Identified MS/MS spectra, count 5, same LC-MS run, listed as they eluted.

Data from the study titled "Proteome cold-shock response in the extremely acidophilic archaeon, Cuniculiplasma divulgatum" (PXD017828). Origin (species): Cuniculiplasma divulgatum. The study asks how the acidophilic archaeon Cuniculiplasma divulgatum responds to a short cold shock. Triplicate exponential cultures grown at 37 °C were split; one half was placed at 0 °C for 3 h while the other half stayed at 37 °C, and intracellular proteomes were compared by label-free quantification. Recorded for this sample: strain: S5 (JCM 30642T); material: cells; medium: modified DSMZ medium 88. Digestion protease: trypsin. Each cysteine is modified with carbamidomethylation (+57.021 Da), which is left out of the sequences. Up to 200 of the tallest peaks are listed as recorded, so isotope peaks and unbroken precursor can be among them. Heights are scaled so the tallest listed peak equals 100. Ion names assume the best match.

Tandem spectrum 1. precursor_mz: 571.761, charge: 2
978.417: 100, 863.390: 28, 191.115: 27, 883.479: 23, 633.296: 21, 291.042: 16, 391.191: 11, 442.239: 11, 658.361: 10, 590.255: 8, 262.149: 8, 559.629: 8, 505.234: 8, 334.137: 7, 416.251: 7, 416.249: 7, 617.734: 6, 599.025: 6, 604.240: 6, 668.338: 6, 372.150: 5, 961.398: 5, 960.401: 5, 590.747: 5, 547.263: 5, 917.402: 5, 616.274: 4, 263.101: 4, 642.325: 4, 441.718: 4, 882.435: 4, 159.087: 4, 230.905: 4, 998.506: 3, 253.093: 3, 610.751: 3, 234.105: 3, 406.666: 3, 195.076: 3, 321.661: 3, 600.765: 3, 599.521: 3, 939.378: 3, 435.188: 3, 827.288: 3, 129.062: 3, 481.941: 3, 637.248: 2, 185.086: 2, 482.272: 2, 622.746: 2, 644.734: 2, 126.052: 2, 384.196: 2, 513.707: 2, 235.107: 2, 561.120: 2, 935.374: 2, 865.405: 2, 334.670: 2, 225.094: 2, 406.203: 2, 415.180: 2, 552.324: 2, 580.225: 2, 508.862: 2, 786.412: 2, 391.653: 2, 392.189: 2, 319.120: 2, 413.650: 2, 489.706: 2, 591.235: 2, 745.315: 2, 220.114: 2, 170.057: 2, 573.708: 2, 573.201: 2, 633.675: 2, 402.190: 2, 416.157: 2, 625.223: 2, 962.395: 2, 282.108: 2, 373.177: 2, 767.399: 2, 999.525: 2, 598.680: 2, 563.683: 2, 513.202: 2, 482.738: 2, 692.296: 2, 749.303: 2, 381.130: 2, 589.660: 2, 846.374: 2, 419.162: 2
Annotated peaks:
- 416.251: y4
- 668.338: y6 +DH
- 334.670: y6++
- 767.399: y7 +V
- 882.435: y8 +D
- 441.718: y8++
- 865.405: y8-NH3
- 978.417: b9-H2O
- 489.706: b9-H2O++
Putative peptide: EMDVDHPTAK
Posterior probability: 90%
Other contenders: none in contention
Chemical formula: C47H75N13O18S; Precursor neutral mass: 1141.507 Da

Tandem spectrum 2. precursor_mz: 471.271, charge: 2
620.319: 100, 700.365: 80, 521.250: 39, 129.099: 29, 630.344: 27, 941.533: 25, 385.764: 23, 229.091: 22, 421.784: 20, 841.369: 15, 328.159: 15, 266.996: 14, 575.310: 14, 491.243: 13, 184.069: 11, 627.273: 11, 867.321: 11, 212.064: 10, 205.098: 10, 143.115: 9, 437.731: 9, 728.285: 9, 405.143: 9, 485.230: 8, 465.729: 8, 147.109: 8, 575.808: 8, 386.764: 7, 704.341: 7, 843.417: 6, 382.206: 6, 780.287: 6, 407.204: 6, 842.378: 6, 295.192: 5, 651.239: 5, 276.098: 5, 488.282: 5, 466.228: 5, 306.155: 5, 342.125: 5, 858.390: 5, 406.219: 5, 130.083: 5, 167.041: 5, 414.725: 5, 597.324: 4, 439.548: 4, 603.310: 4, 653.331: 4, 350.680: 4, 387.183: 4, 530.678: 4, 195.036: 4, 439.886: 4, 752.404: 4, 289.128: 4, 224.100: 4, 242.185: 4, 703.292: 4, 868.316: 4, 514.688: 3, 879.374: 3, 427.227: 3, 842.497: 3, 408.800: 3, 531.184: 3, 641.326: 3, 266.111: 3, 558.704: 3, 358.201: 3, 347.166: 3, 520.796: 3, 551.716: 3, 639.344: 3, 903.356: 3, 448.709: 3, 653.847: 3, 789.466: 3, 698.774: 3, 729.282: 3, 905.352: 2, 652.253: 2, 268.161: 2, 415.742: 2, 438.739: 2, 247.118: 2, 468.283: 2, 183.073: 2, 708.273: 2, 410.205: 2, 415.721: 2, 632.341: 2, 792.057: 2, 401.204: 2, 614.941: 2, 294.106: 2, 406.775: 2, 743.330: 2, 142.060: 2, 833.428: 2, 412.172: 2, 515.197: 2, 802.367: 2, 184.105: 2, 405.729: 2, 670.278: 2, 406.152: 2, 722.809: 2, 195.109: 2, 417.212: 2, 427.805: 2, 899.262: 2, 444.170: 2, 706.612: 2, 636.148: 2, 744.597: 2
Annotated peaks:
- 488.282: y4
- 603.310: y5 +D
- 700.365: y6 +P
- 350.680: y6++
- 414.725: y7++ +K
- 242.185: b2 +IK
- 405.729: y7-H2O++
- 406.219: y7-NH3++
- 941.533: p
Putative peptide: IKPDEIAR
Posterior probability: 90%
Other contenders: none in contention
Chemical formula: C41H72N12O13; Precursor neutral mass: 940.527 Da

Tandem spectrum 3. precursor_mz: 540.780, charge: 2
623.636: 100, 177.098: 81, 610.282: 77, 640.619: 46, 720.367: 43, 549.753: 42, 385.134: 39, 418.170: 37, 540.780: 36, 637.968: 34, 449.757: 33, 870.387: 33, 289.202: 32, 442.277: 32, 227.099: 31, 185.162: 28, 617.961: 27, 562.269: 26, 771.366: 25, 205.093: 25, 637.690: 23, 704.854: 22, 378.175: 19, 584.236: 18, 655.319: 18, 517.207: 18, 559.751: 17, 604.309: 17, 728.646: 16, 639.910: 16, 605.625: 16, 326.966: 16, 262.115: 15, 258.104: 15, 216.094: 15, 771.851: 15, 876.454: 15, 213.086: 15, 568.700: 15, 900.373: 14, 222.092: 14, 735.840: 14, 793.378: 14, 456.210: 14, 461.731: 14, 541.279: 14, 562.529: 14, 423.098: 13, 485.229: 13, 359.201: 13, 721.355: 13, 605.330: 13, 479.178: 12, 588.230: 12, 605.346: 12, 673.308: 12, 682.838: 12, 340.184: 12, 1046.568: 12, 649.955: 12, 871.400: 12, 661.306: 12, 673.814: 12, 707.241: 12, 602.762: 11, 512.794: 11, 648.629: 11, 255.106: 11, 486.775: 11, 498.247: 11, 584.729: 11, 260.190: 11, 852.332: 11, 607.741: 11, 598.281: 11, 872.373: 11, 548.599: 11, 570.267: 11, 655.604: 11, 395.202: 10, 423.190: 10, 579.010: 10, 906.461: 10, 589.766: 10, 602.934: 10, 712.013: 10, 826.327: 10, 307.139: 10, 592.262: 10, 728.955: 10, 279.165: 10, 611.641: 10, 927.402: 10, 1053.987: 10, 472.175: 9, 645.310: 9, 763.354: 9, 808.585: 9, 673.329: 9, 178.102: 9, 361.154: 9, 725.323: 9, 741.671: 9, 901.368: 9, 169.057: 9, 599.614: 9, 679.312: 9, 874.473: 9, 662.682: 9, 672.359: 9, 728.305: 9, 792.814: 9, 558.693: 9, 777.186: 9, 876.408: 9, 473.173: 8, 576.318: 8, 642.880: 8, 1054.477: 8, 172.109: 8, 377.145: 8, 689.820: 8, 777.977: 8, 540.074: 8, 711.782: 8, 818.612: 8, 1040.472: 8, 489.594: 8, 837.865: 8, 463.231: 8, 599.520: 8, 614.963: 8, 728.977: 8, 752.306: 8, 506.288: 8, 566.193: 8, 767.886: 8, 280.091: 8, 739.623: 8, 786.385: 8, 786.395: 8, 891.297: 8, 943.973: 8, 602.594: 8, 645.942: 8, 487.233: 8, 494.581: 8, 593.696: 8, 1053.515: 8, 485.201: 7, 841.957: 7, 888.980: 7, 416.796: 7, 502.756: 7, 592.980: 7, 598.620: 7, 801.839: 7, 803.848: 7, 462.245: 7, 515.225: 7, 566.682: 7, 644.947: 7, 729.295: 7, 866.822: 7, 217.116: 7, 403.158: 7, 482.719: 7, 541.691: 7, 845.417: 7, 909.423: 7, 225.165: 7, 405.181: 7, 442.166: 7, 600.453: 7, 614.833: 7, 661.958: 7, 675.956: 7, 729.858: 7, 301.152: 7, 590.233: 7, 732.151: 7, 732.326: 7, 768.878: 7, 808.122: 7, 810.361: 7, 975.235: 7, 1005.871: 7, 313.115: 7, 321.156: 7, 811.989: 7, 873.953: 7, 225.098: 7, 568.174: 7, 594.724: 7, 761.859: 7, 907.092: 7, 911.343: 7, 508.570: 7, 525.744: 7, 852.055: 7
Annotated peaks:
- 359.201: y3 +SPR
- 605.346: y5 +FV
- 720.367: y6 +D
- 876.454: y8 +GV
- 205.093: b2 +GF
- 262.115: b3 +G
- 177.098: a2
- 178.102: a2 M+1
Putative peptide: GFGVDFVSPR
Posterior probability: 90%
Other contenders: none in contention
Chemical formula: C50H73N13O14; Precursor neutral mass: 1079.545 Da

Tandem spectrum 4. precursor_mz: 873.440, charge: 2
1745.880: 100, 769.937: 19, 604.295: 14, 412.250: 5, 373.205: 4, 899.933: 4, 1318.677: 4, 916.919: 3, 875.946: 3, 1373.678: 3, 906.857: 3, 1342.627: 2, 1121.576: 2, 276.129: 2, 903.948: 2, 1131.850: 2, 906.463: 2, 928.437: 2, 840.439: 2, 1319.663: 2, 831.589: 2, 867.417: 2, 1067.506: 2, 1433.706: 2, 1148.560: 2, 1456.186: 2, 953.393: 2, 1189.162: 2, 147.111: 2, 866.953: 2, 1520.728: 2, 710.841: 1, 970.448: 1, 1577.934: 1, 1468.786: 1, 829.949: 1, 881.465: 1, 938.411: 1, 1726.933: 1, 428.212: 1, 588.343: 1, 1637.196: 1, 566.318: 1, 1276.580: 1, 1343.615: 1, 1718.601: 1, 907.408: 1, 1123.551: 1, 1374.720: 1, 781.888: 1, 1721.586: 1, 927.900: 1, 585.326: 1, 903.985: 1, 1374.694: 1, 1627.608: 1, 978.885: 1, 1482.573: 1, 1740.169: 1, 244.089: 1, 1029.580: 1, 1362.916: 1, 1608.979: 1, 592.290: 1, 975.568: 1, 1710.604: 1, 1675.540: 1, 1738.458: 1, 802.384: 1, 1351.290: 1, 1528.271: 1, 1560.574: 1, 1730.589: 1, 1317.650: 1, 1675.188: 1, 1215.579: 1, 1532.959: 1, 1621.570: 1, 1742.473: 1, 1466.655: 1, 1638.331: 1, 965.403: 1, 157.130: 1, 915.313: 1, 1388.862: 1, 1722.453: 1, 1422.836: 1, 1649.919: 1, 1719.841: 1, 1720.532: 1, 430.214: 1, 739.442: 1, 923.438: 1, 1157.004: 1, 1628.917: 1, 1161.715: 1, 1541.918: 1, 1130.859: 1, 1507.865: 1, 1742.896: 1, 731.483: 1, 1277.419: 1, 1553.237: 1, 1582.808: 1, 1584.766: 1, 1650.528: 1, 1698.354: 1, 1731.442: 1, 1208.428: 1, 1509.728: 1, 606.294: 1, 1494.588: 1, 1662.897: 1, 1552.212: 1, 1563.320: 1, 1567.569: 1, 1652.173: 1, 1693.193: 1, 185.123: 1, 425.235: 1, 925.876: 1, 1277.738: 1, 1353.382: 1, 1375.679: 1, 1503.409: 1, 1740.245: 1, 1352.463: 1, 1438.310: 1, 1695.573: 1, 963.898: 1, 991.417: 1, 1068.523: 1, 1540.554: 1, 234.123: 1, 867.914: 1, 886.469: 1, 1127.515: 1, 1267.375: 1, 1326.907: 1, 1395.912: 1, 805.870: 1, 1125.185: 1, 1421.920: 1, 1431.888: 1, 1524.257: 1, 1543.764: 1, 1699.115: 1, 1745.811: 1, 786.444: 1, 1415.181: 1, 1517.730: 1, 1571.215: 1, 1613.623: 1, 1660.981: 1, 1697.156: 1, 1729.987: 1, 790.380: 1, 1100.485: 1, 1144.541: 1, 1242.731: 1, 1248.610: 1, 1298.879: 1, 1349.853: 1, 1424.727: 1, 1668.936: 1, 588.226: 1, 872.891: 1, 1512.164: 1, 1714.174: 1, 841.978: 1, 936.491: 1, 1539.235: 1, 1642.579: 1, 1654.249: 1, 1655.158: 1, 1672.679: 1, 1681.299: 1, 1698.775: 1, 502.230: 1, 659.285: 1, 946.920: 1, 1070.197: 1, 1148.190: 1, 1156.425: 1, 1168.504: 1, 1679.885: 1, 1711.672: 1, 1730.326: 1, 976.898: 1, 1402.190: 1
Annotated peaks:
- 147.111: y1 +K
- 373.205: y3 +PE
- 1318.677: y11
- 1433.706: y12 +D
- 428.212: b4
- 1373.678: b12
- 1543.764: y13-H2O
- 1745.880: p
Putative peptide: AIQDPVWGYTEIPEK
Posterior probability: 90%
Other contenders: none in contention
Chemical formula: C81H120N18O25; Precursor neutral mass: 1744.865 Da

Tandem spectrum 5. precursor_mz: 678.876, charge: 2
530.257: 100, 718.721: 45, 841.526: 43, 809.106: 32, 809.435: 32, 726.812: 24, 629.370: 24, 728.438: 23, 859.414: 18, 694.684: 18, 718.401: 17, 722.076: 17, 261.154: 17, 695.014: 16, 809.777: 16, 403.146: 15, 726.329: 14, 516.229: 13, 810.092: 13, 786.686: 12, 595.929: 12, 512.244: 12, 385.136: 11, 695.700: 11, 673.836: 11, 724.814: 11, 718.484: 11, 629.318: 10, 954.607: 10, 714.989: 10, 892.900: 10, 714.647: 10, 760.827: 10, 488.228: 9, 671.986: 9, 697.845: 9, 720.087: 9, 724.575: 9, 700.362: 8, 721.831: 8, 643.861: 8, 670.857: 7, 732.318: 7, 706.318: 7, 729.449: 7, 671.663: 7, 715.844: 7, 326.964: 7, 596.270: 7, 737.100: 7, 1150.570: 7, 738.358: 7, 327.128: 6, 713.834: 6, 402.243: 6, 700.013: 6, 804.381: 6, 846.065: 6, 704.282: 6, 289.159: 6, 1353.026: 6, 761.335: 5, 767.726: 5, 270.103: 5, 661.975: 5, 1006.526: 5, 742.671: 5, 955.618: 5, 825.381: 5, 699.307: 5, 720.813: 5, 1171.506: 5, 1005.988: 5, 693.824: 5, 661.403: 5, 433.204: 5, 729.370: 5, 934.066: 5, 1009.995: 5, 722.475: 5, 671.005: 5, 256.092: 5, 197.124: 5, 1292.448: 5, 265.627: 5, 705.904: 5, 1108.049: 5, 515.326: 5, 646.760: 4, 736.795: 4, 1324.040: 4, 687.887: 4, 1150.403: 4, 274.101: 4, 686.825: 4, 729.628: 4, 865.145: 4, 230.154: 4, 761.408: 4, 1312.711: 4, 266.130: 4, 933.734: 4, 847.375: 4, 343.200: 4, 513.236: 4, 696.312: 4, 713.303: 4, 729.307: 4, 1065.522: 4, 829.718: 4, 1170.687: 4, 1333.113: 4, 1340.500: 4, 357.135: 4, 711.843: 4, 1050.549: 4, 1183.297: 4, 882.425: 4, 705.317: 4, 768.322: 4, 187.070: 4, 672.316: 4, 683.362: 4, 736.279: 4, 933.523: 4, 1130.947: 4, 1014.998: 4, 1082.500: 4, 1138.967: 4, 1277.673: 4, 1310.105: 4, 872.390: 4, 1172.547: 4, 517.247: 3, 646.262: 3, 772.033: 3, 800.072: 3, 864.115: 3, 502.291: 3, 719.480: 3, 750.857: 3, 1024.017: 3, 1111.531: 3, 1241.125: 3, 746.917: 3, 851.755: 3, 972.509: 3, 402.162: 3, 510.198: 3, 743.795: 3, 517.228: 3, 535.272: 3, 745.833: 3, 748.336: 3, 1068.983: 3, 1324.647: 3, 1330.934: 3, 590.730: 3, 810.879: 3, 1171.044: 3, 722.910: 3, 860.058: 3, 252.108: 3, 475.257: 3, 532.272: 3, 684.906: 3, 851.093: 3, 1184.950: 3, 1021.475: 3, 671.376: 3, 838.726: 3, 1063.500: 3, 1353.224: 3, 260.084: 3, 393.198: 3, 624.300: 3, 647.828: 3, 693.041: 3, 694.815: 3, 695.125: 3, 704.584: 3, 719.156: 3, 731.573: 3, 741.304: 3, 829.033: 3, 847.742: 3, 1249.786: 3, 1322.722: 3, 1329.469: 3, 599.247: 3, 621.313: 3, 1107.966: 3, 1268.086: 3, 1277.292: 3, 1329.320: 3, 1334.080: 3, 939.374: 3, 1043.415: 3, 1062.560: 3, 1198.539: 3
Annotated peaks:
- 289.159: y2 +NR
- 402.243: y3 +I
- 515.326: y4 +I
- 629.370: y5 +N
- 728.438: y6 +V
- 841.526: y7 +L
- 954.607: y8 +I
- 1170.687: y10 +SE
- 187.070: b2 +DA
- 274.101: b3 +S
- 403.146: b4 +E
- 516.229: b5 +I
- 629.318: b6 +L
- 256.092: b3-H2O
- 385.136: b4-H2O
- 825.381: b8-NH3
- 517.228: b5 M+1
- 955.618: y8 M+1
Putative peptide: DASEILVNIINR
Posterior probability: 99%
Other contenders: none in contention
Chemical formula: C58H101N17O20; Precursor neutral mass: 1355.737 Da